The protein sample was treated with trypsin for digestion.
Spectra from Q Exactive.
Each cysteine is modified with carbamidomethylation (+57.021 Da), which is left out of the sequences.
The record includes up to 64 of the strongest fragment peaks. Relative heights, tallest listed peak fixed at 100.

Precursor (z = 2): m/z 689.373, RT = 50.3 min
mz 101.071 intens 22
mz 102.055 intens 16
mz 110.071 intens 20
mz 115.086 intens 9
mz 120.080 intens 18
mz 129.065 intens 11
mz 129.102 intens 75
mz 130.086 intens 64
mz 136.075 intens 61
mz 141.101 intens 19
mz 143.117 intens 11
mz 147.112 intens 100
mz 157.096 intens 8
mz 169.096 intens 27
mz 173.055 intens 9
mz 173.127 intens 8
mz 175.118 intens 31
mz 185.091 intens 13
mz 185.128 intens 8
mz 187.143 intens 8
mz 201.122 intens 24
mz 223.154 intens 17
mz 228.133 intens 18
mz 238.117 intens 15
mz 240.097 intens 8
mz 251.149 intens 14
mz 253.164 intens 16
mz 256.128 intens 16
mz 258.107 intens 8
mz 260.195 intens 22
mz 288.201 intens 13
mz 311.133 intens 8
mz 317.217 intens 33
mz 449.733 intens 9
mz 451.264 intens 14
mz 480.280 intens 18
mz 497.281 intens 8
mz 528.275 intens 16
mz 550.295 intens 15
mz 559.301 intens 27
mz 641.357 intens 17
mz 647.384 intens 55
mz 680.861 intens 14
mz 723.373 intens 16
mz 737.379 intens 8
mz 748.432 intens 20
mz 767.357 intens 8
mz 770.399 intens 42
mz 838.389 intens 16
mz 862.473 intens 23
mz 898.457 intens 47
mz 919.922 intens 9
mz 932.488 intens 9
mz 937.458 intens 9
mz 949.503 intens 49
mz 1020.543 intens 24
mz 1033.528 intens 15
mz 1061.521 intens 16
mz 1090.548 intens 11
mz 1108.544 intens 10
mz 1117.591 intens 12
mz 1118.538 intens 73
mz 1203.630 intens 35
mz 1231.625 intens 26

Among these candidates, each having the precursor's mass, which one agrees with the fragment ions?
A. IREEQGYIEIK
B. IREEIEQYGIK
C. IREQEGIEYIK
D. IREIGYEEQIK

IREEIEQYGIK, option B.

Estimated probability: 0.99
Fragment matches: y1 147.112; y2 260.195; y3 317.217; y4 480.280; y6 737.379; y9 1108.544; b4 528.275; b5 641.357; b6 770.399; b7 898.457; b7(2+) 449.733; b8 1061.521; b9 1118.538; b10 1231.625; y1-H2O 129.102; y1-NH3 130.086; b2-NH3 253.164; a8 1033.528; a9 1090.548; a10 1203.630; precursor-NH3(2+) 680.861; internal-EQ-H2O 240.097; internal-EQ 258.107; imm(Q) 101.071; imm(E) 102.055; imm(Y) 136.075